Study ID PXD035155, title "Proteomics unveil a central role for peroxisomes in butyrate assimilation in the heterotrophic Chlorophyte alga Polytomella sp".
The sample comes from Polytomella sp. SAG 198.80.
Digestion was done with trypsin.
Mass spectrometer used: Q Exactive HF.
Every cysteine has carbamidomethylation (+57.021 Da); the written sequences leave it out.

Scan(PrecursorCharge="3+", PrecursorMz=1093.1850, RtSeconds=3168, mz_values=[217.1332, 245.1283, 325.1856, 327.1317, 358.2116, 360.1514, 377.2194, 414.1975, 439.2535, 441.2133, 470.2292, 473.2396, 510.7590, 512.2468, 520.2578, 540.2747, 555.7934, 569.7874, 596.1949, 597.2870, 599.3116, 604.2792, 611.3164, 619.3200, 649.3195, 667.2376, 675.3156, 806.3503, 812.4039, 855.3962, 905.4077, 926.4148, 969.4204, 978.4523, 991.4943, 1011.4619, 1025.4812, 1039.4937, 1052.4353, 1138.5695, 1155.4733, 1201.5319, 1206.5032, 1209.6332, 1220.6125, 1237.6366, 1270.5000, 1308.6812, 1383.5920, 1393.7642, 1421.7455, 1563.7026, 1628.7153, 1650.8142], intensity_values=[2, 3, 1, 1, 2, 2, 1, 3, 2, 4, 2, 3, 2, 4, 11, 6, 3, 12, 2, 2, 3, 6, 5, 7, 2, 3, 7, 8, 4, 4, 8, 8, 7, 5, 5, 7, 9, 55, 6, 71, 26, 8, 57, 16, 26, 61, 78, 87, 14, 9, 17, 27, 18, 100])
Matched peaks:
- y3, 441.21
- y4, 604.28
- y5, 675.32
- y6, 806.35
- y7, 969.42
- y9, 1155.47
- y10, 1270.50
- y11, 1383.59
- b5, 599.31
- b9, 1039.49
- b9^2, 520.26
- b10, 1138.57
- b10^2, 569.79
- b11, 1237.64
- b11^2, 619.32
- b12, 1308.68
- b13, 1421.75
- b15, 1650.81
- y3-64, 377.22
- y4-64, 540.27
- y5-64, 611.32
- y10-64, 1206.50
- y13-64, 1563.70
- b11-17, 1220.61
- a11, 1209.63
- a13, 1393.76
- int. PF-28, 217.13
- int. PF, 245.13
- int. PFI, 358.21
- int. DPF, 360.15
- int. AIND, 414.20
- int. DPFI, 473.24
- int. EERP, 512.25
Best candidate: IAEERPDVEVVAINDPFIDGEYMAYM[Oxidation]FK
Certainty: firm, 99%
PTMs: oxidation on M26
Elemental formula: C148H221N33O47S2
Precursor error: -0.8 ppm
Bonds covered: 15 of 27
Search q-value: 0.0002
Observed mass: 3276.533 Da
Residues the ladder does not order: I1-R5, P6-E9, N14-D15, P16-F17, G20-E21, M26-K28